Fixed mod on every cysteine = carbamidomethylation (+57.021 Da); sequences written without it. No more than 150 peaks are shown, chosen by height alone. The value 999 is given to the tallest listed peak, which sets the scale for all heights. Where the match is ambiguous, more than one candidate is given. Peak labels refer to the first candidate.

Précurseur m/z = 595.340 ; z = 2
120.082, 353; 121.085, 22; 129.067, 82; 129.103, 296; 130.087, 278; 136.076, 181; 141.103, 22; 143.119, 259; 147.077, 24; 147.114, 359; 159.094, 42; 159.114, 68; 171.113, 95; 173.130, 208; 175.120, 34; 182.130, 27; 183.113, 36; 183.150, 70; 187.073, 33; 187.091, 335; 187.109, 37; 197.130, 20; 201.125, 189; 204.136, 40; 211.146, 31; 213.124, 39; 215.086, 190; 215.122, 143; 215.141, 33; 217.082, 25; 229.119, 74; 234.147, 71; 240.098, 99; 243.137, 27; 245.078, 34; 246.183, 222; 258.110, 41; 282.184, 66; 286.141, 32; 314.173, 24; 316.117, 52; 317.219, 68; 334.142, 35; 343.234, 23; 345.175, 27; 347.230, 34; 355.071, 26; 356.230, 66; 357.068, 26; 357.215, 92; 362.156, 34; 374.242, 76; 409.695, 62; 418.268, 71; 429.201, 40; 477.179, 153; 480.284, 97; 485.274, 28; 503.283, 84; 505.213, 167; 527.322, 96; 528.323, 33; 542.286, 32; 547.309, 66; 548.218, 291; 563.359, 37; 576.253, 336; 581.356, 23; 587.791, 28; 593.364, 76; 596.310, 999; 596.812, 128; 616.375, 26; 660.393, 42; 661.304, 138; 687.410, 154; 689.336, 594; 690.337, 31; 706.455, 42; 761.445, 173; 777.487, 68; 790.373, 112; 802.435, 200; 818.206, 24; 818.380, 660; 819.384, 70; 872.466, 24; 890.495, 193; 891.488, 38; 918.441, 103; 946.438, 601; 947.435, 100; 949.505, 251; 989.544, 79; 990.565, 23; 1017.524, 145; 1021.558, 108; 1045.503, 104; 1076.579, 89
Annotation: 147.114 (y1), 234.147 (y2), 347.230 (y3), 418.268 (y4), 547.309 (y5), 660.393 (y6), 761.445 (y7), 890.495 (y8), 989.544 (y9), 1076.579 (y10), 201.125 (b2), 129.103 (y1-18), 130.087 (y1-17), 872.466 (y8-18), 183.113 (b2-18), 282.184 (b3-18), 173.130 (a2)
Proposed peptide: LSVETLEALSK
Match confidence: firm
Next best: n/a
Share of listed intensity explained: 19%
Cleavages seen: 10 of 10

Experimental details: Biological source: Arabidopsis thaliana. The sample: strain: Col-0; genotype: wild type; material: seedlings (cotyledons); treatment: lincomycin; time: 6 days after sowing; extract: soluble protein fraction. Protein cleavage by trypsin. The instrument in this experiment was Q Exactive.